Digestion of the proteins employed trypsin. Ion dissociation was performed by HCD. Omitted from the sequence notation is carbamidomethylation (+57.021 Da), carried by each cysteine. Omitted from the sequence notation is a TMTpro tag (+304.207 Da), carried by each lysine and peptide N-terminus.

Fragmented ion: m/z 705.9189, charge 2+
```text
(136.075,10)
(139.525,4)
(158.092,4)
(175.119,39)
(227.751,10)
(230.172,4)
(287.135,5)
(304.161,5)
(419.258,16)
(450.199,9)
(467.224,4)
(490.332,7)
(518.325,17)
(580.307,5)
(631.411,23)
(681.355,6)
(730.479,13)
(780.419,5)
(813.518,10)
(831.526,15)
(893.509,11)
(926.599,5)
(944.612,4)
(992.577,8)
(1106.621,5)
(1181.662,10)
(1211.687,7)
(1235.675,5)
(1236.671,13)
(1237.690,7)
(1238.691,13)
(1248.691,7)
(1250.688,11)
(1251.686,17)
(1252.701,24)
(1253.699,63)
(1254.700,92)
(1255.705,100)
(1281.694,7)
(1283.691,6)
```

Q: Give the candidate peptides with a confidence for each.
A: {"NVLVTLYER": "99%"}

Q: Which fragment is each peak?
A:
- Y immonium, 136.075
- y1-NH3, 158.092
- y1, 175.119
- y2-NH3, 287.135
- y2, 304.161
- b1, 419.258
- y3-NH3, 450.199
- y3, 467.224
- a2, 490.332
- b2, 518.325
- y4, 580.307
- b3, 631.411
- y5, 681.355
- b4, 730.479
- y6, 780.419
- b5-H2O, 813.518
- b5, 831.526
- y7, 893.509
- b6-H2O, 926.599
- b6, 944.612
- y8, 992.577

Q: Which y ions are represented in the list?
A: y1, y2, y3, y4, y5, y6, y7 and y8.

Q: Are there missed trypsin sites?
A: No missed sites.